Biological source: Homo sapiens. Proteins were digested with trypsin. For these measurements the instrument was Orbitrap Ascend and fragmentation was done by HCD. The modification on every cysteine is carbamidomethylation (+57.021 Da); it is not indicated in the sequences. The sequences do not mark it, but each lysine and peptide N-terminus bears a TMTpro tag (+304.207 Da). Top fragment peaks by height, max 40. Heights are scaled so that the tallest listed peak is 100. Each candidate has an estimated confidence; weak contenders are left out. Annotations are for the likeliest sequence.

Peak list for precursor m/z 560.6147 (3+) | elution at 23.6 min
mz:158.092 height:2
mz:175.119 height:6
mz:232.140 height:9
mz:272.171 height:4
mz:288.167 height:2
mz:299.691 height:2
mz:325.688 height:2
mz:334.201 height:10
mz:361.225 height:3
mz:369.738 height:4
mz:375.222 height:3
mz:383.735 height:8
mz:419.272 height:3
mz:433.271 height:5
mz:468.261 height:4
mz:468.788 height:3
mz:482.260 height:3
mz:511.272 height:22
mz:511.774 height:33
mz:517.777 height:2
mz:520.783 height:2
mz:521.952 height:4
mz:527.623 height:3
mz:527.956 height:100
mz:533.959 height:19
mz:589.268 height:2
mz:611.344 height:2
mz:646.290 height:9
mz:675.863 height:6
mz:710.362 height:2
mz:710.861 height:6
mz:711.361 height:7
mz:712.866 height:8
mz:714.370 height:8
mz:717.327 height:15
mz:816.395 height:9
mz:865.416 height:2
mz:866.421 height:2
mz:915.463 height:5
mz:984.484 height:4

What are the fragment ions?
175.119	y1
232.140	y2
589.268	y7
646.290	y8
717.327	y9
816.395	y10
915.463	y11
299.691	b2²⁺
482.260	b5²⁺
517.777	b6²⁺
158.092	y1-NH3
984.484	y12-H3PO4
334.201	b3-H3PO4²⁺
383.735	b4-H3PO4²⁺
433.271	b5-H3PO4²⁺
468.788	b6-H3PO4²⁺
611.344	b11-H3PO4²⁺
675.863	b12-H3PO4²⁺
527.956	p-H3PO4³⁺

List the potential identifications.
RHS(ph)VVAGGGGGEGR
Estimated confidence: 0.99

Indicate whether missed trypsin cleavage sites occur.
Uncut after R1; total 1.

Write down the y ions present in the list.
y1, y2, y7, y8, y9, y10 and y11.

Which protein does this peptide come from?
La-related protein 1 (LARP1, Q6PKG0), residues 1038 to 1051.